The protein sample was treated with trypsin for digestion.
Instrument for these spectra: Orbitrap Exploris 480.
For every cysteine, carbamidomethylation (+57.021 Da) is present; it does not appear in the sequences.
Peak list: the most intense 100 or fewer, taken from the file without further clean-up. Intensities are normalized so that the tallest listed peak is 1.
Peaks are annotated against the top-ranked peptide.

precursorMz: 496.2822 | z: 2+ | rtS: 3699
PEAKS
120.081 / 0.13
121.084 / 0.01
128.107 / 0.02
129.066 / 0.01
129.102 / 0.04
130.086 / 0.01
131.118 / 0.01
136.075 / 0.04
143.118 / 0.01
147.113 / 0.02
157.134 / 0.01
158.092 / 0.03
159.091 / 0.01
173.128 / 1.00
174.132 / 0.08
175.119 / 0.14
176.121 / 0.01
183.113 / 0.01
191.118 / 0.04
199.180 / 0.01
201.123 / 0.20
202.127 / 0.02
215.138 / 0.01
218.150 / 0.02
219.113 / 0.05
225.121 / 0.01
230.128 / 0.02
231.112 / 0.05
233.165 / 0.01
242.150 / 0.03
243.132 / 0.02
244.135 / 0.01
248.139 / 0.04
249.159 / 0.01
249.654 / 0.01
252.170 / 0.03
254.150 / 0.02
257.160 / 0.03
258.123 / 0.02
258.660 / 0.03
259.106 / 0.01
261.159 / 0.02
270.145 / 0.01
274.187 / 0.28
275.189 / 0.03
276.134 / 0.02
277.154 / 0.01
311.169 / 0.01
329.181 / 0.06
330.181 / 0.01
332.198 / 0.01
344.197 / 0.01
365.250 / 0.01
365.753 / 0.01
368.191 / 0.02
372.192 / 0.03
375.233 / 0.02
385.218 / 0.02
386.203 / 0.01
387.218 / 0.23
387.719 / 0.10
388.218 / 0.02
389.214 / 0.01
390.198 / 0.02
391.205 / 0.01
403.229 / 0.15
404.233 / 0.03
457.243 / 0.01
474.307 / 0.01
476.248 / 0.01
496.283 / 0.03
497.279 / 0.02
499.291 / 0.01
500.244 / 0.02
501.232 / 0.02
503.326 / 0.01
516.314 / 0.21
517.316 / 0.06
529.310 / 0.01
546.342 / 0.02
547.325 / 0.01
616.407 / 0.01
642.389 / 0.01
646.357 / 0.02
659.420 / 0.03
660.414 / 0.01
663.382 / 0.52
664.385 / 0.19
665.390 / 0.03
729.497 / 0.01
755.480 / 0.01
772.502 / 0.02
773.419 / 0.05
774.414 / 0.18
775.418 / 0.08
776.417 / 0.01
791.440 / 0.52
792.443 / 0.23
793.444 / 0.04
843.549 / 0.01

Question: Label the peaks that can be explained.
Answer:
173.128,a2
791.440,y6
663.382,y5
274.187,y2
387.218,y6-H2O(2+)
792.443,y6 isotope
516.314,y4
201.123,b2
664.385,y5 isotope
774.414,y6-NH3
403.229,y3
175.119,y1
120.081,immonium F
387.719,y6-H2O(2+) isotope
174.132,a2 isotope
775.418,y6-NH3 isotope
329.181,b3
517.316,y4 isotope
793.444,y6 2nd isotope
248.139,internal-QF-CO
665.390,y5 2nd isotope
275.189,y2 isotope
158.092,y1-NH3
404.233,y3 isotope
257.160,y2-NH3
496.283,precursor(2+)
258.660,y4(2+)
242.150,internal-LQ
243.132,internal-LE
276.134,internal-QF
388.218,y6-H2O(2+) 2nd isotope
202.127,b2 isotope
261.159,internal-FL
646.357,y5-NH3
385.218,y3-H2O
386.203,y3-NH3
233.165,internal-FL-CO
121.084,immonium F isotope
332.198,y5(2+)
183.113,b2-H2O
776.417,y6-NH3 2nd isotope
476.248,b4
311.169,b3-H2O
225.121,internal-LE-H2O
215.138,internal-LE-CO
176.121,y1 isotope
249.654,y4-H2O(2+)
499.291,y4-NH3
244.135,internal-LE isotope

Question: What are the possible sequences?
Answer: SLQFLEVR (prob. 99%)

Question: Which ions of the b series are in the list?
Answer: b2, b3 and b4.

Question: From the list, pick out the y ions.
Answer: y1, y2, y3, y4, y5 and y6.

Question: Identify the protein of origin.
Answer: Complement C4B (Chido/Rodgers blood group) (LOC127366977, A0A8C4ES51), residues 1146 to 1153.

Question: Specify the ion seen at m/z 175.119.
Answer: Identity of m/z 175.119: y1 - the last residue (R), charge 1+.